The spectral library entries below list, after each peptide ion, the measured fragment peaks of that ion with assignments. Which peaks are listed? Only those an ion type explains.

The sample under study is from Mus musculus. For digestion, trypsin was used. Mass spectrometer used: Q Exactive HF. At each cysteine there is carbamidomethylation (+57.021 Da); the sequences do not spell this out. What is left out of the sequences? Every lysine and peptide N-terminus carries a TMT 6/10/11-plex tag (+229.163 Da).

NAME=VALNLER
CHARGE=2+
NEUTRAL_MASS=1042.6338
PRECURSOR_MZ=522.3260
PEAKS
102.056   13 imm(E)
112.087   10 imm(R-NH3)
158.093   17 y1-NH3
175.119   71 y1
230.171   100 cleaved tag
299.172   6 int ALN
301.244   10 a1
329.239   14 b1
400.277   26 b2
513.362   17 b3
627.405   31 b4
715.406   7 y6
Est. probability: 98%

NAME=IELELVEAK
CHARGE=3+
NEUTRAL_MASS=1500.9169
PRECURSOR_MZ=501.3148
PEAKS
102.056   15 imm(E)
185.165   4 int LV-CO
201.123   6 int VE-CO
213.160   2 int LV
224.160   2 y2^2
229.118   4 int VE
230.170   37 cleaved tag
315.260   11 a1
343.254   22 b1
376.276   40 y1
444.302   6 a2
447.313   42 y2
472.297   47 b2
557.389   7 a3
558.346   8 y3-H2O
576.356   40 y3
585.383   34 b3
675.424   8 y4
686.430   19 a4
714.425   100 b4
799.513   5 a5
827.509   22 b5
Est. probability: 99%